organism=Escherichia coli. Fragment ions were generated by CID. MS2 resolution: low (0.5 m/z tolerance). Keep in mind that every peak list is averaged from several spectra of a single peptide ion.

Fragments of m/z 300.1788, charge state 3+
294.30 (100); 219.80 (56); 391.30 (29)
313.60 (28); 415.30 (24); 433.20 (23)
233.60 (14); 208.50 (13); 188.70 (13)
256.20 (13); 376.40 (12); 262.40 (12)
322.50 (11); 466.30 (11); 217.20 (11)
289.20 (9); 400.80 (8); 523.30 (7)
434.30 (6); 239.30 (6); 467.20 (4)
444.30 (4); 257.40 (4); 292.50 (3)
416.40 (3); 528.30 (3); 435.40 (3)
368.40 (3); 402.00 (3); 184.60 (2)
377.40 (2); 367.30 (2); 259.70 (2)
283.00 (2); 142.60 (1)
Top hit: VRPLGSNR (prob. 0.95)
Modifications: none; Chemical formula: C37H67N15O11; Share of listed intensity explained: 59%; Cleavages seen: 4 of 7; Source protein: Transcriptional regulatory protein GlrR (glrR, P0AFU4); Order not shown by the fragments: V1-R2, P3-L4, N7-R8
Annotation: 188.70 -> y3^2; 217.20 -> y4^2; 233.60 -> b4^2; 256.20 -> b2; 262.40 -> b5^2; 289.20 -> y2; 294.30 -> parent-H2O^3; 322.50 -> y6^2; 391.30 -> y7-H2O^2; 433.20 -> y4; 434.30 -> y4 13C; 466.30 -> b4; 467.20 -> b4 13C; 523.30 -> b5; 528.30 -> y5-H2O